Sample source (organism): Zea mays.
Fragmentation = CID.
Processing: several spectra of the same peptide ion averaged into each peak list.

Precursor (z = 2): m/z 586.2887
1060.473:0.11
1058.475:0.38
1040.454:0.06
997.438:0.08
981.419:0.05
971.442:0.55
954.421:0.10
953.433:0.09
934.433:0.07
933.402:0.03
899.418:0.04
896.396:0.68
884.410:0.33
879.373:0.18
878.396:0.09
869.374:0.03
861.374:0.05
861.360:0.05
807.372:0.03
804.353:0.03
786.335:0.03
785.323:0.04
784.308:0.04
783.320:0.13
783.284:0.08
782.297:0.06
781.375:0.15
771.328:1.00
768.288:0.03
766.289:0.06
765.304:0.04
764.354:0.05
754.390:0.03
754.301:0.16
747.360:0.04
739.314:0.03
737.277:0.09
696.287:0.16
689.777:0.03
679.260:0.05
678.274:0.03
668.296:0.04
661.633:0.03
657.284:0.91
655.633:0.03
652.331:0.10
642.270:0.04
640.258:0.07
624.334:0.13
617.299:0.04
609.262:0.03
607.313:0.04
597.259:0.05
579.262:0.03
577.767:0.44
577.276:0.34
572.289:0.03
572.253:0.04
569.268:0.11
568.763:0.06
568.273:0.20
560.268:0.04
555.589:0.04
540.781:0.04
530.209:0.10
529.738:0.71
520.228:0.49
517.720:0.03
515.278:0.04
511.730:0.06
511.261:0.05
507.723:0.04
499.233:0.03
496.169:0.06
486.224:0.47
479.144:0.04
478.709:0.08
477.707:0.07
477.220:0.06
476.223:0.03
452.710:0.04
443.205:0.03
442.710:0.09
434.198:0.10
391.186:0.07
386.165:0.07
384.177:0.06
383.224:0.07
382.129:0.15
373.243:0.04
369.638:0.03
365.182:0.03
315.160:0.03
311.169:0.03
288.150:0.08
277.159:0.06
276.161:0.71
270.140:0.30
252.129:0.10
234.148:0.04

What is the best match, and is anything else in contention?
{"LSSLNHEDTR": "99%"}

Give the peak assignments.
b3-H2O 270.140, y2 276.161, y2+i 277.159, b3 288.150, int SLN 315.160, int LNH 365.182, int HED 382.129, b4-H2O 383.224, y6(2+) 386.165, y3 391.186, y7-NH3(2+) 434.198, y7(2+) 442.710, y7(2+)+i 443.205, y8-H2O(2+) 477.220, y8-NH3(2+) 477.707, y8(2+) 486.224, int NHED 496.169, b9(2+) 499.233, b5 515.278, y4 520.228, y9(2+) 529.738, precursor-H2O(2+) 577.276, precursor-NH3(2+) 577.767, a6 624.334, y5-NH3 640.258, b6 652.331, y5 657.284, y6-NH3 754.301, b7-NH3 764.354, y6 771.328, b7 781.375, b8-H2O 878.396, b8-NH3 879.373, y7 884.410, b8 896.396, y8-H2O 953.433, y8-NH3 954.421, y8 971.442, b9 997.438, y9-H2O 1040.454, y9 1058.475

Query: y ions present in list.
y2, y3, y4, y5, y6, y7, y8 and y9.